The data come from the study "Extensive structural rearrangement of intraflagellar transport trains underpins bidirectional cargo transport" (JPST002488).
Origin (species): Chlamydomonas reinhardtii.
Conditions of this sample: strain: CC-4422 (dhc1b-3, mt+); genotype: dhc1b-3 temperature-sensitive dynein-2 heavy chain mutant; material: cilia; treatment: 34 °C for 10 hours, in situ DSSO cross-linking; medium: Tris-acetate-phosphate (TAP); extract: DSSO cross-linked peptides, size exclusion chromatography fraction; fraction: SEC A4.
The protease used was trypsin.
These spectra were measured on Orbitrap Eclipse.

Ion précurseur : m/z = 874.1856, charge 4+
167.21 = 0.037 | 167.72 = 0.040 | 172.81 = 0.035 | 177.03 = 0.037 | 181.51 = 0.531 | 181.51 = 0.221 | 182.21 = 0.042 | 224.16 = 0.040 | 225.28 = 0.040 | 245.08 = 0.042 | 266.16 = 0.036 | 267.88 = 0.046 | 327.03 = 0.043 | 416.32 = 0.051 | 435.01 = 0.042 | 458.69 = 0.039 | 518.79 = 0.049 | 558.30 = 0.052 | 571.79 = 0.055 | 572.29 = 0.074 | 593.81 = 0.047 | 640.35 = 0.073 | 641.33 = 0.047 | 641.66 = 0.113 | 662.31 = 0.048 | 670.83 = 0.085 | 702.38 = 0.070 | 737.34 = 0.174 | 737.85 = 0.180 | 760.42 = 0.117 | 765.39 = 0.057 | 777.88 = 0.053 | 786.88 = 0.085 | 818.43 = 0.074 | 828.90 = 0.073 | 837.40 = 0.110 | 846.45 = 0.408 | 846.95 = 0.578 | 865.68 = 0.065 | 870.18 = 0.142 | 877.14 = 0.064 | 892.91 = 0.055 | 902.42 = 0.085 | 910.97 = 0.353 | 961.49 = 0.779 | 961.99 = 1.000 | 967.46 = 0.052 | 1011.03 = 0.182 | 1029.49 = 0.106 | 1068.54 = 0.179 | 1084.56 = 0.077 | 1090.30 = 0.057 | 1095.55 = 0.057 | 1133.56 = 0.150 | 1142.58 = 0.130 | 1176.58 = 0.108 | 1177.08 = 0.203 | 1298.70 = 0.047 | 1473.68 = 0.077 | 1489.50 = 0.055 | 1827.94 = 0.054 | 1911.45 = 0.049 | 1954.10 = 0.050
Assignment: EDNSIRVTNLSEDVTEGDLQELFRPFGAVSR
Assignment confidence: probable
Precursor mass error: +0.3 ppm
Precursor neutral mass: 3492.713 Da
Residues the ladder does not order: E1-D2, N3-N9, S11-E12, G17-D18, L19-L22, F23-R31
Peak identities: 518.79: y9++, 760.42: y13++, 846.45: y15++ +GD, 910.97: y16++ +E, 961.49: y17++ +T, 641.33: y17+++, 1011.03: y18++ +V, 1068.54: y19++ +D, 1176.58: y21++ +SE, 245.08: b2+ +ED, 1029.49: b9+, 1142.58: b10+ +L, 571.79: b10++, 1473.68: b13+ +SED, 737.34: b13++, 786.88: b14++ +V, 837.40: b15++ +T, 670.83: b12-H2O++, 777.88: b14-H2O++, 892.91: b16-H2O++, 572.29: b10++ iso1, 737.85: b13++ iso1, 846.95: y15++ iso1, 961.99: y17++ iso1, 1177.08: y21++ iso1